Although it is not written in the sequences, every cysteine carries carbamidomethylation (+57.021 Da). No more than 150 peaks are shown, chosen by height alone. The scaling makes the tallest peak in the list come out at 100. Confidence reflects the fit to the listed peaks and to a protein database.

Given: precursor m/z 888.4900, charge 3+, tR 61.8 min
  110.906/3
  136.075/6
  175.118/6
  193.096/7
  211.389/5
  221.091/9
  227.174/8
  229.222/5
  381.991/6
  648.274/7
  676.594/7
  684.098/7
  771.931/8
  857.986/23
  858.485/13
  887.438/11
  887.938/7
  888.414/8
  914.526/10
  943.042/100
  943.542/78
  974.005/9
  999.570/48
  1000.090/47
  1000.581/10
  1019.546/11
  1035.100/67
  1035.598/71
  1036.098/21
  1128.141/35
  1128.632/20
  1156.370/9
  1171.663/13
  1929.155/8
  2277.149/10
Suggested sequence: GYTSWAIGLSVADLTESILKNLRR [90%]
Elemental formula: C119H195N33O36
Precursor error: +1.5 ppm
Matched intensity: 73%
From protein: L-lactate dehydrogenase A-like 6B (LDHAL6B, Q9BYZ2)
Position in protein: 295-318
Species: Homo sapiens
Precursor neutral mass: 2662.448 Da
Order not shown by the fragments: G1-Y2, S10-R23
Fragment annotation:
imm(Y) 136.075
y1 175.118
a2 193.096
b2 221.091
internal IL 227.174
b6-H2O 648.274
y15 2+ 857.986
y15 2+ 13C 858.485
y16 2+ 914.526
y17 2+ 943.042
y17 2+ 13C 943.542
y18 2+ 999.570
y19 2+ 1035.100
y19 2+ 13C 1035.598
y19 2+ 13C2 1036.098
y20 2+ 1128.141
y21 2+ 1171.663

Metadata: organism=Homo sapiens. Digest: trypsin. Fragment ions were generated by HCD.